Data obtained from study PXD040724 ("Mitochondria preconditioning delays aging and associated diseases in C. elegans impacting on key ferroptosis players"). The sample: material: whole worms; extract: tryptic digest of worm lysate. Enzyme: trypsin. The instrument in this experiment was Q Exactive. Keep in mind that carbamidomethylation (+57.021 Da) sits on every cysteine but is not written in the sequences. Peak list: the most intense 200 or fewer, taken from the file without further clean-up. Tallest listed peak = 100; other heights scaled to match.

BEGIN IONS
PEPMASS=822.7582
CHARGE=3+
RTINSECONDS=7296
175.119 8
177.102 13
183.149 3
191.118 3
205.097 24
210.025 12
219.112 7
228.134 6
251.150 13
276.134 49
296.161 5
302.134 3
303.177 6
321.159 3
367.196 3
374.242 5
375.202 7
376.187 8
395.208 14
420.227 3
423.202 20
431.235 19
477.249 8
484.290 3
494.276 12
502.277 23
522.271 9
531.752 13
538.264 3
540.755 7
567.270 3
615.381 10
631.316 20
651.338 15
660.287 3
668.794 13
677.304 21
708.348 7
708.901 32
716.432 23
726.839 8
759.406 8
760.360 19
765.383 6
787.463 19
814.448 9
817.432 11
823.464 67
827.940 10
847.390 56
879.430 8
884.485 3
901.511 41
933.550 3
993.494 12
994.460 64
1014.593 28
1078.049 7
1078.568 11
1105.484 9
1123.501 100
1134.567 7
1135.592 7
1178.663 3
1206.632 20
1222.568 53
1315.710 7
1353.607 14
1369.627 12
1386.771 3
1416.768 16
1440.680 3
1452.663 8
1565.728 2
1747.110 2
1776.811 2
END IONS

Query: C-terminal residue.
Lysine, written K.

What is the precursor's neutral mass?
Multiplying (m/z − 1.00728) by 3 gives a neutral mass of 2465.253 Da.

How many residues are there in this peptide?
Number of residues: 24.

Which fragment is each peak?
| m/z | ion |
|---|---|
| 374.24 | y3 |
| 615.38 | y5 |
| 716.43 | y6 |
| 787.46 | y7 |
| 901.51 | y8 |
| 1014.59 | y9 |
| 1315.71 | y12 |
| 1386.77 | y13 |
| 251.15 | b2 |
| 538.26 | b5 |
| 651.34 | b6 |
| 765.38 | b8 |
| 879.43 | b9 |
| 993.49 | b10 |
| 540.76 | b11²⁺ |
| 1353.61 | b14 |
| 677.30 | b14²⁺ |
| 1452.66 | b15 |
| 726.84 | b15²⁺ |
| 1565.73 | b16 |
| 484.29 | y4-H2O |
| 884.49 | y8-NH3 |
| 531.75 | b11-H2O²⁺ |
| 567.27 | b12-H2O²⁺ |
| 668.79 | b14-NH3²⁺ |
| 228.13 | int. IGG |
| 302.13 | int. SDV |

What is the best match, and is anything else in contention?
IHTADIGGNNSASDVINATLQNIK
ID confidence: 99%
Likely interfering peptide: GFAFVEFSEEAGAQR/2 at m/z 822.89, with y1 175.12, b2 205.10, b3 276.13, y2 303.18, b4 423.20, y4 431.24, b5 522.27, y6 631.32, y7 760.36, y8 847.39, y9 994.46, y10 1123.50, y11 1222.57, y12 1369.63, y13 1440.68